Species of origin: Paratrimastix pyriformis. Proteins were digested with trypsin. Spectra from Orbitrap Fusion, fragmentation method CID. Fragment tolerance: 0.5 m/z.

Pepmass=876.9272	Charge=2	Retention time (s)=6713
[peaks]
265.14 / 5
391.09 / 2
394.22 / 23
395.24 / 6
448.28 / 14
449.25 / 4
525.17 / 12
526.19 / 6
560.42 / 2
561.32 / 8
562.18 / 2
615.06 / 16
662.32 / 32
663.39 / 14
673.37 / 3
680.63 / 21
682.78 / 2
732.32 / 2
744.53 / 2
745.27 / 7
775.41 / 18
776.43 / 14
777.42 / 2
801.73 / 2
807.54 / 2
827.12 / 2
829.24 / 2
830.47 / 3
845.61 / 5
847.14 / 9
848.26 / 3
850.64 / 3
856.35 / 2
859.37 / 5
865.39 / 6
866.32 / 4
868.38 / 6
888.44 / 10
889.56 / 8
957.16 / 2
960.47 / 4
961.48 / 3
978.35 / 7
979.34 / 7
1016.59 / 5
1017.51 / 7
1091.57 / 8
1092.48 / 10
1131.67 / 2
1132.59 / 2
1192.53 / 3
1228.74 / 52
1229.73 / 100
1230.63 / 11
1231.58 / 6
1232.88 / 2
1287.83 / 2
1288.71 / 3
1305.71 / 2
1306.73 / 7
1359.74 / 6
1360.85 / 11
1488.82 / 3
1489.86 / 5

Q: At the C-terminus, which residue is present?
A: That is arginine (R).

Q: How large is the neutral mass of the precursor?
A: It is 1751.840 Da, since (m/z − 1.00728) × 2 gives that value.

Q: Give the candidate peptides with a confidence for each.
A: TYEMPDGAIITLGSER [very high, 99%]

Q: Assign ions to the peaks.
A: 265.14 (b2+), 391.09 (y3+), 394.22 (b3+), 395.24 (b3+ 13C), 448.28 (y4+), 449.25 (y4+ 13C), 525.17 (b4+), 561.32 (y5+), 562.18 (y5+ 13C), 615.06 (y12++), 662.32 (y6+), 663.39 (y6+ 13C), 680.63 (y13++), 775.41 (y7+), 847.14 (b8-H2O+), 848.26 (b8-H2O+ 13C), 865.39 (b8+), 866.32 (b8+ 13C), 888.44 (y8+), 960.47 (b9-H2O+), 961.48 (b9-H2O+ 13C), 978.35 (b9+), 1016.59 (y10+), 1091.57 (b10+), 1131.67 (y11+), 1192.53 (b11+), 1228.74 (y12+), 1305.71 (b12+), 1359.74 (y13+), 1488.82 (y14+)

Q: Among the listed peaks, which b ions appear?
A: b2, b3, b4, b8, b9, b10, b11 and b12.